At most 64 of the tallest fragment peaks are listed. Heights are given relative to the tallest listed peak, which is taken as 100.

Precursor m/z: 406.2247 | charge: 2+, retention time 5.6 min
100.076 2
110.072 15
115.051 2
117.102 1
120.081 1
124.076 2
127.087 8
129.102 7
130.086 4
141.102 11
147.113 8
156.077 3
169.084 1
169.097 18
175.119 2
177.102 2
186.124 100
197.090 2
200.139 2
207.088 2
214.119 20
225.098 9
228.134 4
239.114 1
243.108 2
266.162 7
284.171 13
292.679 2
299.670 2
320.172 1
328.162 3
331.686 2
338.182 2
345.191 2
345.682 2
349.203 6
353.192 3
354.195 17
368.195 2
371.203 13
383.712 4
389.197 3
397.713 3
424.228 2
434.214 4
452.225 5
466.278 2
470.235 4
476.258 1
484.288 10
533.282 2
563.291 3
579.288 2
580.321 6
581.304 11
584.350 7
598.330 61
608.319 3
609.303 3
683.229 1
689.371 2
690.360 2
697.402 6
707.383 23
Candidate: NVNLSHK
Certainty: 99%
Elemental formula: C34H58N12O11 | Precursor mass error: +0.1 ppm | Matched intensity: 69% | Bonds covered: 6 of 6 | Neutral mass: 810.435 Da | Residues whose order the peaks leave open: none
Identified fragments:
100.076 2 ?
110.072 15 immonium H
115.051 2 ?
117.102 1 ?
120.081 1 ?
124.076 2 ?
127.087 8 ?
129.102 7 y1-H2O
130.086 4 y1-NH3
141.102 11 ?
147.113 8 y1
156.077 3 ?
169.084 1 ?
169.097 18 ?
175.119 2 ?
177.102 2 ?
186.124 100 a2
197.090 2 b2-NH3
200.139 2 internal NL-CO
207.088 2 internal SH-H2O
214.119 20 b2
225.098 9 internal SH
228.134 4 internal NL
239.114 1 ?
243.108 2 ?
266.162 7 y2-H2O
284.171 13 y2
292.679 2 ?
299.670 2 y5++
320.172 1 internal LSH-H2O
328.162 3 b3
331.686 2 ?
338.182 2 internal LSH
345.191 2 ?
345.682 2 ?
349.203 6 y6++
353.192 3 y3-H2O
354.195 17 ?
368.195 2 ?
371.203 13 y3
383.712 4 ?
389.197 3 ?
397.713 3 prec-NH3++
424.228 2 ?
434.214 4 ?
452.225 5 internal NLSH
466.278 2 y4-H2O
470.235 4 ?
476.258 1 ?
484.288 10 y4
533.282 2 ?
563.291 3 ?
579.288 2 ?
580.321 6 y5-H2O
581.304 11 y5-NH3
584.350 7 ?
598.330 61 y5
608.319 3 ?
609.303 3 ?
683.229 1 ?
689.371 2 ?
690.360 2 ?
697.402 6 y6
707.383 23 ?

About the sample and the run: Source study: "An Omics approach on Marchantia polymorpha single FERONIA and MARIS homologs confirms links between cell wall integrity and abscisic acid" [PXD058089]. Derived from Marchantia polymorpha. The proteins were cleaved with trypsin. Spectra were recorded on Q Exactive Plus using HCD fragmentation.